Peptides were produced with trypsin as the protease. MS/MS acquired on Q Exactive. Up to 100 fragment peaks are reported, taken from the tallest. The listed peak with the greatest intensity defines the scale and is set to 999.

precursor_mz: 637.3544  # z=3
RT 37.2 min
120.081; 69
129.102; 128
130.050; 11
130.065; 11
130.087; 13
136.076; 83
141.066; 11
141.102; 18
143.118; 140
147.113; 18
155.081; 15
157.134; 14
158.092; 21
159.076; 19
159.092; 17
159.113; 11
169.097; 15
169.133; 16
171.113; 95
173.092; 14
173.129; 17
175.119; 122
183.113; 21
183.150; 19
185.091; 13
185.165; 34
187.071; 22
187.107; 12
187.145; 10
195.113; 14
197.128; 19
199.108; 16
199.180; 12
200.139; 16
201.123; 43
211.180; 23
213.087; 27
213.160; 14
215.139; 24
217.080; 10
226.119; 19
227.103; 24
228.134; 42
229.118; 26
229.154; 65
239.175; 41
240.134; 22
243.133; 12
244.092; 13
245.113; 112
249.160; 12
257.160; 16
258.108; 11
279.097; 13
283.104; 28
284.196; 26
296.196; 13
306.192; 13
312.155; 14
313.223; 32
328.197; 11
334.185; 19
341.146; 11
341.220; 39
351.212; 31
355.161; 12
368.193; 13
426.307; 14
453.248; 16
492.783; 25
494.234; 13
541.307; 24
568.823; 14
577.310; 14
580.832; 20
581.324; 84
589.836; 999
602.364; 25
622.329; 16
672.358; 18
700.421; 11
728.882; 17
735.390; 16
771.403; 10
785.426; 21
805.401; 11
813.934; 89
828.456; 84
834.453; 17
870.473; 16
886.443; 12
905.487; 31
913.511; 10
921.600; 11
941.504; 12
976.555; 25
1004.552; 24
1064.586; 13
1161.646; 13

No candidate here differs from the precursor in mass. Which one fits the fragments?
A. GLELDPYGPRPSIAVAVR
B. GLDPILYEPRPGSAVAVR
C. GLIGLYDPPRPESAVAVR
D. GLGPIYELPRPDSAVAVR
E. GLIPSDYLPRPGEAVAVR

C.

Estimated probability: 0.99
Annotated peaks:
| m/z | ion |
|---|---|
| 175.119 | y1 |
| 602.364 | y6 |
| 828.456 | y8 |
| 492.783 | y9²⁺ |
| 541.307 | y10²⁺ |
| 589.836 | y11²⁺ |
| 728.882 | y13²⁺ |
| 785.426 | y14²⁺ |
| 813.934 | y15²⁺ |
| 870.473 | y16²⁺ |
| 171.113 | b2 |
| 284.196 | b3 |
| 341.220 | b4 |
| 158.092 | y1-NH3 |
| 257.160 | y2-NH3 |
| 328.197 | y3-NH3 |
| 580.832 | y11-H2O²⁺ |
| 1064.586 | b10-H2O |
| 1161.646 | b11-H2O |
| 581.324 | b11-H2O²⁺ |
| 143.118 | a2 |
| 313.223 | a4 |
| 141.066 | int(SA-H2O) |
| 159.076 | int(SA) |
| 185.091 | int(DP-CO) |
| 195.113 | int(PP) |
| 199.108 | int(PE-CO) |
| 213.087 | int(DP) |
| 217.080 | int(ES) |
| 227.103 | int(PE) |
| 279.097 | int(YD) |
| 351.212 | int(PPR) |
| 577.310 | int(PPRPE) |
| 136.076 | imm Y |